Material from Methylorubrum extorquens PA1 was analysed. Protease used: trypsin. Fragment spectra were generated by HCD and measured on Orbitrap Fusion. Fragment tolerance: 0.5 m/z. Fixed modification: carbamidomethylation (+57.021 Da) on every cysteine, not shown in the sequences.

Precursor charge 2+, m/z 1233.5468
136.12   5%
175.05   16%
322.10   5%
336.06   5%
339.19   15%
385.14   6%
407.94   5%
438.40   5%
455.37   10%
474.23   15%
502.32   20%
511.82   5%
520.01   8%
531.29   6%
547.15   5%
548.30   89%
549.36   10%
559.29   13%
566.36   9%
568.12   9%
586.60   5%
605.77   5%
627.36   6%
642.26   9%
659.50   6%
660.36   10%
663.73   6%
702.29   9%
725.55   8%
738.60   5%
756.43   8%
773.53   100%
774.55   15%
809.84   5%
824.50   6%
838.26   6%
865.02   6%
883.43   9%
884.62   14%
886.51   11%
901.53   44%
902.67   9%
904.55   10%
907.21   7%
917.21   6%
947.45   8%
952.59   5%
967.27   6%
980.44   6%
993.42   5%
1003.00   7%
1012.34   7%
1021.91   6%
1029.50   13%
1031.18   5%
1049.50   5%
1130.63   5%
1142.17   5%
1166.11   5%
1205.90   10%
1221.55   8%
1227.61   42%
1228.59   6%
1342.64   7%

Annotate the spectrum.
175.05,y(1)
548.30,y(4)
773.53,y(6)
901.53,y(7)
1029.50,y(8)
1130.63,y(9)
1227.61,y(10)
1342.64,y(11)
339.19,b(4)
502.32,b(5)
559.29,b(6)
660.36,b(7)
904.55,b(9)
756.43,y(6)-17
883.43,y(7)-18
322.10,b(4)-17
642.26,b(7)-18
886.51,b(9)-18
1049.50,b(10)-18
1221.55,b(12)-18
474.23,a(5)
136.12,imm. Y
549.36,y(4) 13C
774.55,y(6) 13C
902.67,y(7) 13C
1228.59,y(10) 13C

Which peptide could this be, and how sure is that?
{"[Gln->pyro-Glu]-QGLGYGTDEYGDPTQQPQPFER": 0.99}

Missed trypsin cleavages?
No.

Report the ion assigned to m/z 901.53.
The annotation at m/z 901.53 is y(7), which stands for the last 7 residues (QPQPFER), charge 1+.

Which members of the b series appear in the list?
b4, b5, b6, b7 and b9.